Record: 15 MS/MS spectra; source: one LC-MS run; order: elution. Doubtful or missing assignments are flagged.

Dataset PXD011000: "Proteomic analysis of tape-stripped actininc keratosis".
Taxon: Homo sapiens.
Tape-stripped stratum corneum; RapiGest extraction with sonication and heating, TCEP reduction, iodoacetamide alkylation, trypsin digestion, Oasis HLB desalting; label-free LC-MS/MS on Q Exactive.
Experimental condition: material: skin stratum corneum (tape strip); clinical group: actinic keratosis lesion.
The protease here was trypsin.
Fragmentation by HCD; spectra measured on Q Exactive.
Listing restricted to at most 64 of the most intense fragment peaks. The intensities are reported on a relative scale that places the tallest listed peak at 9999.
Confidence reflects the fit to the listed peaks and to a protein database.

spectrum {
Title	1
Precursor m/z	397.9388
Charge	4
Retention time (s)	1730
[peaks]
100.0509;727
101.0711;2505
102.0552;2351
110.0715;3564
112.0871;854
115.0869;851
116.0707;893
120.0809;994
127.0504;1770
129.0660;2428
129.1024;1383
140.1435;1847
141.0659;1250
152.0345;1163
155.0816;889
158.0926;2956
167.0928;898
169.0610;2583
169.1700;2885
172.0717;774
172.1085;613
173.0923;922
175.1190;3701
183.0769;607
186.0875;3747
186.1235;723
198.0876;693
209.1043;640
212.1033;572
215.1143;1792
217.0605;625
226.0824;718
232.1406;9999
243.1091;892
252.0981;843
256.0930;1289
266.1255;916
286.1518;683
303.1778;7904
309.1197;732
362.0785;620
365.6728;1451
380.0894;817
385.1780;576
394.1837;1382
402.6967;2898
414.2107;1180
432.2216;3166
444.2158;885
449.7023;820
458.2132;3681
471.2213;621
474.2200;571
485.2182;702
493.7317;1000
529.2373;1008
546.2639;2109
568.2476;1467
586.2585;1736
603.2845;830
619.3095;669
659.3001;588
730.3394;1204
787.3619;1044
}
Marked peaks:
232.1406  y2
303.1778  y3
186.0875  b2
175.1190  y1
458.2132  b10^2
110.0715  imm H
432.2216  y4
158.0926  a2
169.0610  b2-NH3
101.0711  imm Q
129.0660  internal GA
102.0552  imm E
546.2639  y5
215.1143  a3
586.2585  y6-NH3
365.6728  b8^2
394.1837  b9^2
730.3394  b8
414.2107  y4-H2O
787.3619  b9
529.2373  y5-NH3
493.7317  b11^2
266.1255  internal GAH
243.1091  b3
112.0871  imm R-NH3
603.2845  y6
449.7023  b10-NH3^2
172.0717  internal GN
226.0824  b3-NH3
485.2182  b11-NH3^2
286.1518  y3-NH3
209.1043  internal AH
659.3001  b7
385.1780  b9-H2O^2
Putative peptide: GQGAHHAAGQAGNEAGR
Probability correct: 0.99
Alternatives: none
Monoisotopic mass: 1587.7251 Da
Matched intensity: 69%
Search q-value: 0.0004
From protein: Suprabasin (SBSN, Q6UWP8)

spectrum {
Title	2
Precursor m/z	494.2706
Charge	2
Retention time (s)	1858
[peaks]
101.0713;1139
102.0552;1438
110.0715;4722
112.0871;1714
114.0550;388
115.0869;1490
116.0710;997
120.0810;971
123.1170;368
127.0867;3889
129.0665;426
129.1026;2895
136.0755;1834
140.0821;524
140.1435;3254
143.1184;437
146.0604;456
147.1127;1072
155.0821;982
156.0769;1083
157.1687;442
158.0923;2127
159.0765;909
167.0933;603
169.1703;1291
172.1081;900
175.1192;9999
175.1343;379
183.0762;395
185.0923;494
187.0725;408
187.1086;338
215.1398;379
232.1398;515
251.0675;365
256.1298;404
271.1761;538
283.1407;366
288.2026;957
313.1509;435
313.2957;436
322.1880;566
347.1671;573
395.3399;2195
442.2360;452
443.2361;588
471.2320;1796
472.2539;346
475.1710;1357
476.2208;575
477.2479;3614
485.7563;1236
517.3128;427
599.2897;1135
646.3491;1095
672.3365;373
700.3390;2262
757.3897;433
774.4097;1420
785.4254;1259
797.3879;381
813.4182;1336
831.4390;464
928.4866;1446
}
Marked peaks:
175.1192  y1
700.3390  b5
158.0923  y1-NH3
471.2320  b3
112.0871  imm R-NH3
102.0552  imm E
774.4097  y6
813.4182  b6
785.4254  a6
485.7563  p-NH3^2
101.0713  imm Q
599.2897  b4
646.3491  y5
288.2026  y2
443.2361  a3
271.1761  y2-NH3
757.3897  y6-NH3
517.3128  y4
Putative peptide: (cam)-RQEQTLR
Probability correct: 0.65
Alternatives: none

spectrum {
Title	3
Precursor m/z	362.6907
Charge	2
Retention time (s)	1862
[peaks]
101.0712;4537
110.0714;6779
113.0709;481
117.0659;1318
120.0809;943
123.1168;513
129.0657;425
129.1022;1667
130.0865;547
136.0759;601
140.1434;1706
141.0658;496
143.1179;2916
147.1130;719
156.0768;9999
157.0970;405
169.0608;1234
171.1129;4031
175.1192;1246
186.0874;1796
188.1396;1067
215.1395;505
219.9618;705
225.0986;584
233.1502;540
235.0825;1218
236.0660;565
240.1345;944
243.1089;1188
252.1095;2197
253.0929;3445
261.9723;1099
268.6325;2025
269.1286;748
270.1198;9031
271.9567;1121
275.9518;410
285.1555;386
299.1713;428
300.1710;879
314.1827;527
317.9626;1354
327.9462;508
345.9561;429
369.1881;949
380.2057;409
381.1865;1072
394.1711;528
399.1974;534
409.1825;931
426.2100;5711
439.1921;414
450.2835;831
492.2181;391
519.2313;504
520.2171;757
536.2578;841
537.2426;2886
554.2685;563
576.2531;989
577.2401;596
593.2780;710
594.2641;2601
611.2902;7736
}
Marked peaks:
156.0768  y1
270.1198  y2
611.2902  y6
110.0714  imm H
426.2100  y4
101.0712  imm Q
171.1129  b2
253.0929  y2-NH3
143.1179  a2
537.2426  y5-NH3
594.2641  y6-NH3
252.1095  y2-H2O
186.0874  internal GQ
129.1022  internal GV-CO
243.1089  internal GQG
369.1881  y3
409.1825  y4-NH3
554.2685  y5
399.1974  internal QGVN
299.1713  b3
157.0970  internal GV
285.1555  internal QGV
Putative peptide: LGQGVNH
Probability correct: 0.99
Alternatives: none
Monoisotopic mass: 723.3664 Da
Matched intensity: 68%
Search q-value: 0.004
From protein: Suprabasin (SBSN, Q6UWP8)

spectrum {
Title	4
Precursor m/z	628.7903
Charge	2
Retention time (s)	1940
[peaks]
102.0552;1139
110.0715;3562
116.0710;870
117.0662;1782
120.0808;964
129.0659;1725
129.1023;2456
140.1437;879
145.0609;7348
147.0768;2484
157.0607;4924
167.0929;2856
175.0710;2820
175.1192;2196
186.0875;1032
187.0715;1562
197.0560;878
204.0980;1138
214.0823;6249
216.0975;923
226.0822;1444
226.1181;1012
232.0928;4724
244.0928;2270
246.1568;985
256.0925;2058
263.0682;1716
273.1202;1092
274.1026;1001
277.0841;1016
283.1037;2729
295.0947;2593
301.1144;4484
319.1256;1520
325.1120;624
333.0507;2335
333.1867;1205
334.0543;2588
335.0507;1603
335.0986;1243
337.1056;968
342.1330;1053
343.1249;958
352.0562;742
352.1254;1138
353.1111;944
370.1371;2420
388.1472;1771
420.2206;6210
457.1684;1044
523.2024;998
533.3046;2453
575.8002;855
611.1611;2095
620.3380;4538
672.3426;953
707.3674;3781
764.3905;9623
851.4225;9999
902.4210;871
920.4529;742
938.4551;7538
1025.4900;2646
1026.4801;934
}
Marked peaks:
851.4225  y9
764.3905  y8
938.4551  y10
145.0609  b2
214.0823  b3-H2O
420.2206  y4
157.0607  internal SS-H2O
232.0928  b3
620.3380  y6
301.1144  b4-H2O
707.3674  y7
175.0710  internal SS
1025.4900  y11
147.0768  internal SS-CO
533.3046  y5
175.1192  y1
117.0662  a2
388.1472  b5-H2O
319.1256  b4
333.1867  y3
204.0980  a3
246.1568  y2
920.4529  y10-H2O
Putative peptide: SGSSSSGSSISSAR
Probability correct: 0.99
Alternatives: none
Monoisotopic mass: 1255.5640 Da
Matched intensity: 60%
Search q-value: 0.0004
From protein: Corneodesmosin (CDSN, Q15517)

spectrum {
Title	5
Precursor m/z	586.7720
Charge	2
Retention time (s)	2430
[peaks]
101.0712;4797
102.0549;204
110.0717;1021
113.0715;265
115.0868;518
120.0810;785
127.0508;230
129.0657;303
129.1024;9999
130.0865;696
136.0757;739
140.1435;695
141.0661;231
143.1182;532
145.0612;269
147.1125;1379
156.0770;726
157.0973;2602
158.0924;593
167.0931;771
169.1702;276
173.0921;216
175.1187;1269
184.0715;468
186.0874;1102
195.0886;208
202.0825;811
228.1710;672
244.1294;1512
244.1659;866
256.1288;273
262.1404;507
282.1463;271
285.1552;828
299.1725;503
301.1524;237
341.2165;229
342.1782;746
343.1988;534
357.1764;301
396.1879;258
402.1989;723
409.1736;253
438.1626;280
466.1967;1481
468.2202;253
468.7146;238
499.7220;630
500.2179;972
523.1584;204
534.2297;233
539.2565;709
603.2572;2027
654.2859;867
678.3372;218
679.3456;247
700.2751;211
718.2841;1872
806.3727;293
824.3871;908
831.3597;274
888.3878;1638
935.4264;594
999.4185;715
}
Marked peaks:
129.1024  a2
101.0712  imm Q
157.0973  b2
603.2572  y5
718.2841  y6
888.3878  y8
244.1294  y2-H2O
466.1967  y4
147.1125  y1
186.0874  internal QG
110.0717  imm H
500.2179  y9-NH3^2
824.3871  y8-CH4SO
654.2859  y6-CH4SO
285.1552  b3
167.0931  internal HG-CO
342.1782  b4
402.1989  y4-CH4SO
999.4185  y9-NH3
539.2565  y5-CH4SO
130.0865  y1-NH3
499.7220  y9-H2O^2
158.0924  internal QG-CO
262.1404  y2
299.1725  internal QGL
831.3597  y7
409.1736  y3
700.2751  y6-H2O
195.0886  internal HG
Putative peptide: GVQGLN(deam)HGM(ox)DK
Probability correct: 0.99
Alternatives: none
Monoisotopic mass: 1171.5292 Da
Matched intensity: 73%
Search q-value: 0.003
From protein: Suprabasin (SBSN, Q6UWP8)

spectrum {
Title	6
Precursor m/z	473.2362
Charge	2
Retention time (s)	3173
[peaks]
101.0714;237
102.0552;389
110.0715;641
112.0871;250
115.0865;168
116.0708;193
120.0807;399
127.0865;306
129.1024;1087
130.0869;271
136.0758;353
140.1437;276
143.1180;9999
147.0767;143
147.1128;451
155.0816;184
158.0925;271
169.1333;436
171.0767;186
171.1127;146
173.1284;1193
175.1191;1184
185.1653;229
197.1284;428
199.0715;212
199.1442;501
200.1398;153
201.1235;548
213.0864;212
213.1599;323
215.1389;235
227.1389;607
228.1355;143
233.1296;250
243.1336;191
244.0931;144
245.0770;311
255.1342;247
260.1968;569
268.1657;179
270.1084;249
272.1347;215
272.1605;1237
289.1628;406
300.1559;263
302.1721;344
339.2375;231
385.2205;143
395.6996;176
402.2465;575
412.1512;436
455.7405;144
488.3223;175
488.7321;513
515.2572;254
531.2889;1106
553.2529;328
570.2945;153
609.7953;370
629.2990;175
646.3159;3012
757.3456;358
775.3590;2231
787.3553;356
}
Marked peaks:
143.1180  a1
646.3159  y5
775.3590  y6
272.1605  a2
175.1191  y1
531.2889  y4
402.2465  y3
289.1628  y2
102.0552  imm E
757.3456  y6-H2O
245.0770  internal ED
158.0925  y1-NH3
300.1559  b2
112.0871  imm R-NH3
215.1389  internal EL-CO
272.1347  y2-NH3
243.1336  internal EL
200.1398  internal LN-CO
171.1127  b1
385.2205  y3-NH3
228.1355  internal LN
Putative peptide: (cam)-LEDELNR
Probability correct: 0.90
Alternatives: none
Monoisotopic mass: 944.4563 Da
Matched intensity: 61%
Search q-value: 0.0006

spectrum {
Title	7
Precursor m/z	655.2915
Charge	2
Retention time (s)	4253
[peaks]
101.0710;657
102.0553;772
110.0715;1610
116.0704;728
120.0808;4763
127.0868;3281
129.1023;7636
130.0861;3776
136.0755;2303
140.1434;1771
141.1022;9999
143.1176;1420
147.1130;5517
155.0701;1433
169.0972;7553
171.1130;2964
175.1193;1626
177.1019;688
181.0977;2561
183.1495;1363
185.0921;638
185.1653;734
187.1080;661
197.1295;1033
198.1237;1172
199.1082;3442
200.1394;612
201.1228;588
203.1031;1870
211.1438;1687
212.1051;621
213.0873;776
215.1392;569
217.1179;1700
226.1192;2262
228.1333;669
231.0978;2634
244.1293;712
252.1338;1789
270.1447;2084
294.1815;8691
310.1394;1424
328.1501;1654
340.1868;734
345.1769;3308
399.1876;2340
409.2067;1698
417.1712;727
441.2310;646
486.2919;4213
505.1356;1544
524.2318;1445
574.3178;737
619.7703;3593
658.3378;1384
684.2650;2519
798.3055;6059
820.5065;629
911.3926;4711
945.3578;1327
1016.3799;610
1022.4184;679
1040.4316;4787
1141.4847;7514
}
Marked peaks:
141.1022  a2
294.1815  y2
129.1023  y1-H2O
169.0972  b2
1141.4847  y9
798.3055  y6
147.1130  y1
1040.4316  y8
120.0808  imm F
911.3926  y7
130.0861  y1-NH3
619.7703  y10^2
199.1082  internal PT
171.1130  internal PT-CO
231.0978  internal TE
181.0977  internal PT-H2O
684.2650  y5
399.1876  b4
270.1447  b3
203.1031  internal TE-CO
252.1338  b3-H2O
409.2067  y3
328.1501  internal PTE
505.1356  internal NC(cam)DD
524.2318  y4
310.1394  internal PTE-H2O
213.0873  internal TE-H2O
102.0553  imm E
1022.4184  y8-H2O
228.1333  internal LN
441.2310  internal PTEL
200.1394  internal LN-CO
Putative peptide: APTELNC(cam)DDFK
Probability correct: 0.99
Alternatives: none
Monoisotopic mass: 1308.5656 Da
Matched intensity: 72%
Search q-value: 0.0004
From protein: Serine protease inhibitor Kazal-type 5 (SPINK5, Q9NQ38)

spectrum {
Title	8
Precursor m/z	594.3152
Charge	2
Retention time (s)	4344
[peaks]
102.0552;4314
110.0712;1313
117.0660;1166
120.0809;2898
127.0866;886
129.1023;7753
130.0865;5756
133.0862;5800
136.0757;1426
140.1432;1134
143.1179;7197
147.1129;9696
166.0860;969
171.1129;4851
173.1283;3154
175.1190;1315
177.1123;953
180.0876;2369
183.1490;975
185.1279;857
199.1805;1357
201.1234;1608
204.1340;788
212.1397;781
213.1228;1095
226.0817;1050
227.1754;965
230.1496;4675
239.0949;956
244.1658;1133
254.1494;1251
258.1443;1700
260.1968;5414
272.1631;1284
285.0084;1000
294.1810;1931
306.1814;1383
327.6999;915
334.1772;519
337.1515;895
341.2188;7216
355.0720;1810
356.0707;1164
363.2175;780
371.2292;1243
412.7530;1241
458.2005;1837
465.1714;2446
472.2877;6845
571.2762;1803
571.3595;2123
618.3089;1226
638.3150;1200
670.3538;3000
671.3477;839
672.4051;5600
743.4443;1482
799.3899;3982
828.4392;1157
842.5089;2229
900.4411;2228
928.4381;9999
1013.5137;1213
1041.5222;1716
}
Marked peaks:
928.4381  b7
147.1129  y1
129.1023  y1-H2O
130.0865  y1-NH3
260.1968  y2
102.0552  imm E
799.3899  b6
670.3538  b5
900.4411  a7
458.2005  b3
1041.5222  b8
371.2292  y3-H2O
1013.5137  y8-H2O
828.4392  y7-NH3
Putative peptide: RE(cam)DLVEEIK
Probability correct: 0.45
Alternatives: RED(cam)LVEEIK [0.10]; (cam)-REDLVEEIK [0.10]

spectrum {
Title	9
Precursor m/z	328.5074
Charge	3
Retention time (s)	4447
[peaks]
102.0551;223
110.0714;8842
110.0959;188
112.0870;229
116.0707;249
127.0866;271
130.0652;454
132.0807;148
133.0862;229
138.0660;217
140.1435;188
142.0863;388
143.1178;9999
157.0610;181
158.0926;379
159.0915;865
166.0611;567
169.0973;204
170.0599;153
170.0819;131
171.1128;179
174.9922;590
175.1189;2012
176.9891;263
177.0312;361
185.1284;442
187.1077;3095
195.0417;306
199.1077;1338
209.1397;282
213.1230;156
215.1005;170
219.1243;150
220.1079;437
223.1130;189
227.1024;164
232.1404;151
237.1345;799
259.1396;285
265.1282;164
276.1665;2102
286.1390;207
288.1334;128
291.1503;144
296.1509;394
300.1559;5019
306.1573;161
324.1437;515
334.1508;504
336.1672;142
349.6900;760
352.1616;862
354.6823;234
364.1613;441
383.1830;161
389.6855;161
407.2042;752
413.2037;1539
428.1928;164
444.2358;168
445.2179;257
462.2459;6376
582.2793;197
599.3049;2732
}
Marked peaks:
143.1178  a1
110.0714  imm H
462.2459  y3
300.1559  y4^2
187.1077  internal DV-CO
599.3049  y4
276.1665  y2
175.1189  y1
159.0915  imm W
352.1616  internal DVH
237.1345  internal VH
349.6900  y5^2
407.2042  y6^2
324.1437  internal HW
296.1509  internal HW-CO
158.0926  y1-NH3
259.1396  y2-NH3
209.1397  internal VH-CO
445.2179  y3-NH3
112.0870  imm R-NH3
286.1390  b2
582.2793  y4-NH3
223.1130  y3-NH3^2
171.1128  b1
215.1005  internal DV
444.2358  y3-H2O
291.1503  y4-H2O^2
288.1334  internal WT
Putative peptide: (cam)-IDVHWTR
Probability correct: 0.85
Alternatives: none
Monoisotopic mass: 982.4985 Da
Matched intensity: 80%
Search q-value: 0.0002
From protein: Zinc-alpha-2-glycoprotein (AZGP1, P25311)

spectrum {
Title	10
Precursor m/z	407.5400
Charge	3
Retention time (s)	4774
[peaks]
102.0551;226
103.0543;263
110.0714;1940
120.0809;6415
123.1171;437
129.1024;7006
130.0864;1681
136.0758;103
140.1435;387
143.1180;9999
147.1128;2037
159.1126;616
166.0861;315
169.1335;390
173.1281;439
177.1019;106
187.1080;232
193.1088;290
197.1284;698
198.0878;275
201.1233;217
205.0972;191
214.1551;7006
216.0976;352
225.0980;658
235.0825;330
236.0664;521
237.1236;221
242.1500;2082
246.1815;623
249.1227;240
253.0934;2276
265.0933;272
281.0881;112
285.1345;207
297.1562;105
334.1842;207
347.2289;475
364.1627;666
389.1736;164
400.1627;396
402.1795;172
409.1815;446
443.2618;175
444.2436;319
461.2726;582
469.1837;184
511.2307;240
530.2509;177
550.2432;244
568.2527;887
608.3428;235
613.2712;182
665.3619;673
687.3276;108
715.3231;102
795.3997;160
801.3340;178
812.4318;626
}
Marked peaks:
129.1024  a1
120.0809  imm F
253.0934  internal DH
147.1128  y1
110.0714  imm H
130.0864  y1-NH3
665.3619  y6
225.0980  internal DH-CO
812.4318  y7
246.1815  y2
461.2726  y4
347.2289  y3
409.1815  b3
173.1281  internal TV-CO
400.1627  internal DHF
216.0976  internal NT
444.2436  y4-NH3
198.0878  internal NT-H2O
608.3428  y5
201.1233  internal TV
285.1345  internal HF
205.0972  b3^2
613.2712  b5
443.2618  y4-H2O
795.3997  y7-NH3
Putative peptide: (cam)-VDHFGFNTVK
Probability correct: 0.50
Alternatives: VDH(cam)FGFNTVK [0.25]

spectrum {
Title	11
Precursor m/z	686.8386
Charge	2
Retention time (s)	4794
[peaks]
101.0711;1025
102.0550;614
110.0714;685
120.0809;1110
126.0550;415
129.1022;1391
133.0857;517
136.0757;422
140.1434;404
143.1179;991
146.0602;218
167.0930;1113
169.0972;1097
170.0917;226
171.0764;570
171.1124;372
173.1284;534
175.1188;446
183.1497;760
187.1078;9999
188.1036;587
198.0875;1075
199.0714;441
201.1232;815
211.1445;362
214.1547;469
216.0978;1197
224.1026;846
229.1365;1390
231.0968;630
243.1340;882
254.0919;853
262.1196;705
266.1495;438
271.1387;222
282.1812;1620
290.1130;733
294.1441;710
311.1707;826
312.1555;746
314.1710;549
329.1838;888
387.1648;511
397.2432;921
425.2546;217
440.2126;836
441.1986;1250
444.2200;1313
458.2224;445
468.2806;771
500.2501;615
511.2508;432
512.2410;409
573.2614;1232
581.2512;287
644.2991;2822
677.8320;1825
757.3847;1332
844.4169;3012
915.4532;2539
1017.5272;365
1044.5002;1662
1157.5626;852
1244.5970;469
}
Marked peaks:
844.4169  y8
644.2991  y6
915.4532  y9
677.8320  p-H2O^2
1044.5002  y10
757.3847  y7
444.2200  y4
441.1986  b4-NH3
573.2614  y5
216.0978  b2
198.0875  b2-H2O
101.0711  a1
329.1838  b3
243.1340  internal LE
440.2126  b4-H2O
311.1707  b3-H2O
201.1232  internal SL
312.1555  b3-NH3
231.0968  internal ET
102.0550  imm E
188.1036  a2
314.1710  internal LEA
173.1284  internal SL-CO
175.1188  y1
458.2224  b4
199.0714  b2-NH3
511.2508  b5-H2O
512.2410  b5-NH3
Putative peptide: QSLEASLAETE(-h2o)GR
Probability correct: 0.50
Alternatives: QSLEASLAET(-h2o)EGR [0.40]
From protein: Keratin, type I cytoskeletal 10 (KRT10, P13645)

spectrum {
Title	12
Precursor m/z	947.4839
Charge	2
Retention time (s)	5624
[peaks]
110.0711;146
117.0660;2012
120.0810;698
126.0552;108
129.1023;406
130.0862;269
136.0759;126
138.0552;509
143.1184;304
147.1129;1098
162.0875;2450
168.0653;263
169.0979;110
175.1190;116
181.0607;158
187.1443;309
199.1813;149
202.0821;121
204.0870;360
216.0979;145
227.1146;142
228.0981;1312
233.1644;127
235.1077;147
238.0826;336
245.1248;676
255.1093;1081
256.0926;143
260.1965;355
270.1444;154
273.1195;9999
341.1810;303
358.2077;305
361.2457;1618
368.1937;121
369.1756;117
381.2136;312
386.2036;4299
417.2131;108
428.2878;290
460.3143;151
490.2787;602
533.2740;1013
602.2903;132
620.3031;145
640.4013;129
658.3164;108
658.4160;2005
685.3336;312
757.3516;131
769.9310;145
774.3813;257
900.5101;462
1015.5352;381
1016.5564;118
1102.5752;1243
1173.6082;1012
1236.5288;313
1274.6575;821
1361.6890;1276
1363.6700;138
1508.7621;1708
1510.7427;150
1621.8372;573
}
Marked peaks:
273.1195  b2
386.2036  b3
117.0660  a1
658.4160  y6
1508.7621  y14
361.2457  y3
1361.6890  y13
1102.5752  y10
147.1129  y1
255.1093  b2-H2O
533.2740  b4
1173.6082  y11
1274.6575  y12
120.0810  imm F
245.1248  a2
1621.8372  y15
900.5101  y8
129.1023  y1-H2O
1015.5352  y9
260.1965  y2
358.2077  a3
130.0862  y1-NH3
774.3813  b7-H2O
460.3143  y4
235.1077  internal FS
620.3031  b5
256.0926  b2-NH3
602.2903  b5-H2O
640.4013  y6-H2O
368.1937  b3-H2O
369.1756  b3-NH3
Putative peptide: (cam)-SQIFSTASDNQPTVTIK
Probability correct: 0.65
Alternatives: none

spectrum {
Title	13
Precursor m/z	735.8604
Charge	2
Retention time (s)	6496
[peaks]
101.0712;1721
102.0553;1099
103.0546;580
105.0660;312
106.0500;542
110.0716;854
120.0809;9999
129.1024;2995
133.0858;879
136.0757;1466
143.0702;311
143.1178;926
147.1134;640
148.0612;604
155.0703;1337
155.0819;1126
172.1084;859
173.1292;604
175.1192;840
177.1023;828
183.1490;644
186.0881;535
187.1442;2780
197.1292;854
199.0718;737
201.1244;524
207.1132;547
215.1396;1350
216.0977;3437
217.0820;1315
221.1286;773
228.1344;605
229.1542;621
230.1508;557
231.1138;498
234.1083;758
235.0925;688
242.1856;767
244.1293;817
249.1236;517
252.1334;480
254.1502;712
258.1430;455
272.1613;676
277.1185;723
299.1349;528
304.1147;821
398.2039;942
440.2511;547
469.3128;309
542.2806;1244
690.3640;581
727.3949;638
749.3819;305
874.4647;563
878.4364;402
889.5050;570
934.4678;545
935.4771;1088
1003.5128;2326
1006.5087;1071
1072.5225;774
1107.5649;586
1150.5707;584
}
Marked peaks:
120.0809  imm F
216.0977  y2-H2O
1003.5128  b8
101.0712  imm Q
217.0820  y2-NH3
102.0553  imm E
304.1147  y3-NH3
242.1856  b2
234.1083  y2
727.3949  b6
1150.5707  b9
874.4647  b7
106.0500  y1
469.3128  b4
Putative peptide: KLNIEEFEFSQS
Probability correct: 0.99
Alternatives: none
Monoisotopic mass: 1469.7038 Da
Matched intensity: 38%
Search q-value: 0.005
From protein: Bleomycin hydrolase (BLMH, Q13867)

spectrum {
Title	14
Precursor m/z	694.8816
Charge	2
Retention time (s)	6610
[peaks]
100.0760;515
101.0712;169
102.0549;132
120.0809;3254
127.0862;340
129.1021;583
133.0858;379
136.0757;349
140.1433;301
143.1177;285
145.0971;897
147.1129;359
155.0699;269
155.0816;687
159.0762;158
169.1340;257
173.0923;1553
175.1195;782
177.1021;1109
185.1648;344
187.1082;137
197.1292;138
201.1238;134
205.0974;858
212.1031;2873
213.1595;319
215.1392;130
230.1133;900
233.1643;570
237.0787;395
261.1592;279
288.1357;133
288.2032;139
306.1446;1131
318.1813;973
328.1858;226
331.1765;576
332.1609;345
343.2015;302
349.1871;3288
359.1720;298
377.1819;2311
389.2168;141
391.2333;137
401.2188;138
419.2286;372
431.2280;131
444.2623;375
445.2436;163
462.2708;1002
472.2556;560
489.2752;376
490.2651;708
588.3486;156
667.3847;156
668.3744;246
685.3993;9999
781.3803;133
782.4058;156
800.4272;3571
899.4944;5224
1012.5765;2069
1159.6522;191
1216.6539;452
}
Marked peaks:
685.3993  y6
899.4944  y8
800.4272  y7
349.1871  a4
120.0809  imm F
212.1031  b3-H2O
377.1819  b4
1012.5765  y9
173.0923  b2
306.1446  internal TGF
177.1021  internal GF-CO
462.2708  a5
318.1813  internal GFI
230.1133  b3
145.0971  a2
205.0974  internal GF
175.1195  y1
490.2651  b5
155.0816  b2-H2O
233.1643  internal FI-CO
472.2556  b5-H2O
489.2752  y4
419.2286  internal TGFI
185.1648  internal IV-CO
213.1595  internal IV
343.2015  y6^2
359.1720  b4-H2O
261.1592  internal FI
169.1340  internal PV-CO
668.3744  y6-NH3
328.1858  internal IVD
1159.6522  y10
159.0762  internal TG
588.3486  y5
667.3847  y6-H2O
288.2032  y2
197.1292  internal PV
187.1082  internal VS
288.1357  internal TGF-H2O
Putative peptide: ATGFIVDPVSNLR
Probability correct: 0.99
Alternatives: none
Monoisotopic mass: 1387.7460 Da
Matched intensity: 87%
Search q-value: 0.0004
From protein: Desmoplakin (DSP, P15924)

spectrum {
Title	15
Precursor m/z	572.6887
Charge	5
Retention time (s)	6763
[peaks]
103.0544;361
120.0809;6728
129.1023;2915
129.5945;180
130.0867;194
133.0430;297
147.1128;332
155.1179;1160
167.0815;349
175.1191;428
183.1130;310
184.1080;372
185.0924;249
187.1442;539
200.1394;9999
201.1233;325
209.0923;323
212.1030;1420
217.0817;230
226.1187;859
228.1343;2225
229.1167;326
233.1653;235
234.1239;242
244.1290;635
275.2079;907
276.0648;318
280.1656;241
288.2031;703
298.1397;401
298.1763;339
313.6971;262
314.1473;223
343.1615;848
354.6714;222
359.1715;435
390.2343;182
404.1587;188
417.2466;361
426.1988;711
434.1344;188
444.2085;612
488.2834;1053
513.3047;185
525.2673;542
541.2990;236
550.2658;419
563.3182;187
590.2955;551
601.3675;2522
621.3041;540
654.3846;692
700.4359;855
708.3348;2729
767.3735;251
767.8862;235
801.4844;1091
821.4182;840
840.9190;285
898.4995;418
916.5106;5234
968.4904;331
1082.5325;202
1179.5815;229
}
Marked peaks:
120.0809  imm F
129.1023  y1-H2O
708.3348  y6
275.2079  y2
821.4182  y7
590.2955  y10^2
621.3041  y5
359.1715  internal FPN
550.2658  y4
298.1763  internal PSL
147.1128  y1
968.4904  y8
133.0430  imm C(cam)
280.1656  internal PSL-H2O
1179.5815  y10
354.6714  y6^2
1082.5325  y9
130.0867  y1-NH3
404.1587  internal C(cam)DK
434.1344  internal SAC(cam)D
390.2343  y3
129.5945  y2-NH3^2
Putative peptide: IEKPSLLTM(ox)MKEN(deam)FPNFLSAC(cam)DKK as its M+1 isotope
Probability correct: 0.85
Alternatives: none
Monoisotopic mass: 2857.4064 Da
Matched intensity: 33%